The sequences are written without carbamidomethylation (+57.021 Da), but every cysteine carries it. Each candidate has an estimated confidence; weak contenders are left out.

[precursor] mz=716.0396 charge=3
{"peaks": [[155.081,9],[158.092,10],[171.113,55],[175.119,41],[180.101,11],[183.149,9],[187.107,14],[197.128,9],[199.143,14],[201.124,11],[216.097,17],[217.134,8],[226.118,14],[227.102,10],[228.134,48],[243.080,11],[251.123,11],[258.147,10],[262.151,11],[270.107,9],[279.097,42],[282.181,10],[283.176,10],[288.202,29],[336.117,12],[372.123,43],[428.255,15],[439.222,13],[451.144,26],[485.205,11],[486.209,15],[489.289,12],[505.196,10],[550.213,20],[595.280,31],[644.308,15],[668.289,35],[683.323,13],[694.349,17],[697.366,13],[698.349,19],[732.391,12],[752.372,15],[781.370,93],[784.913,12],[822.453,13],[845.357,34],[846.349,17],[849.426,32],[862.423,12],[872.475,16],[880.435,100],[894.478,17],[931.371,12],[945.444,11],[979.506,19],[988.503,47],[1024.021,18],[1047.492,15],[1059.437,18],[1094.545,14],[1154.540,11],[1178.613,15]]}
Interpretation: VAGMLQRPDQLDKVEQYR
Probability: 99%
Modifications: none; Elemental formula: C92H152N28O29S; Precursor mass error: -1.4 ppm; Matched intensity: 25%; Cleavages seen: 9 of 17; Order taken from the database: L5-D9, Q10-D12, E15-Y17
Ion assignments: 158.092 is y(1)-NH3 | 171.113 is b(2) | 175.119 is y(1) | 228.134 is b(3) | 595.280 is y(4) | 694.349 is y(5) | 822.453 is y(6) | 894.478 is y(14)(2+) | 979.506 is y(16)-H2O(2+) | 988.503 is y(16)(2+) | 1024.021 is y(17)(2+) | 1178.613 is y(9)

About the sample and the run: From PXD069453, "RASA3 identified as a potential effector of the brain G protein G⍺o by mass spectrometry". This one is from Mus musculus. Conditions of this sample: material: whole brain lysate immunoprecipitate; treatment: anti-Gαo IP, GDP; dose: 100 µM nucleotide; extract: gel plug in-gel tryptic digest. The proteins underwent trypsin digestion. The measurements were made on Q Exactive Plus.